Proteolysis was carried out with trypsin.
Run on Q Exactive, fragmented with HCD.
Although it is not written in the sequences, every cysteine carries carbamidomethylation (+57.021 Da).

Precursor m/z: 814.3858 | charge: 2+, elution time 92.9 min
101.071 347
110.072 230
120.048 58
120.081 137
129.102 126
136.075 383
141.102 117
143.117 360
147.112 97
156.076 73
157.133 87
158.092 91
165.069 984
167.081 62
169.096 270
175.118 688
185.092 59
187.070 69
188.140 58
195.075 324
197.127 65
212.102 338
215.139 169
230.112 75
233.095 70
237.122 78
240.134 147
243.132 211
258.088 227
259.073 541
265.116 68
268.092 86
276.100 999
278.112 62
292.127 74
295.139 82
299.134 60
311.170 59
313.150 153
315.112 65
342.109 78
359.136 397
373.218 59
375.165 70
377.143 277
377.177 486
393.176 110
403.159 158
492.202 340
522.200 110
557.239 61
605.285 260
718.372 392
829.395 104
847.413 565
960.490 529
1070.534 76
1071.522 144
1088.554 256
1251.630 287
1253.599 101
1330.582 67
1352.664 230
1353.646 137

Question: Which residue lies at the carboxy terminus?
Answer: Arginine [R].

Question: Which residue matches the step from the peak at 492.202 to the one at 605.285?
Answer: Observed difference: 113.083. Matching residue: leucine or isoleucine (L/I). Residue mass: 113.084.

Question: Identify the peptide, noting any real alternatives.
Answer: M[Oxidation]QTYQIELLDSDR [very high]

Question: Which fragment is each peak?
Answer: 101.071 immonium Q, 120.048 a1, 136.075 immonium Y, 158.092 y1-NH3, 175.118 y1, 212.102 b2-CH4SO, 215.139 int(IE-CO), 230.112 int(QT), 237.122 int(TY-CO), 243.132 int(IE), 258.088 b2-H2O, 259.073 b2-NH3, 265.116 int(TY), 276.100 b2, 292.127 int(YQ), 313.150 b3-CH4SO, 359.136 b3-H2O, 375.165 int(QTY-H2O), 377.177 y3, 393.176 int(QTY), 492.202 y4, 522.200 b4-H2O, 605.285 y5, 718.372 y6, 829.395 y7-H2O, 847.413 y7, 960.490 y8, 1070.534 y9-H2O, 1071.522 y9-NH3, 1088.554 y9, 1352.664 y11

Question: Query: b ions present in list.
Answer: b2.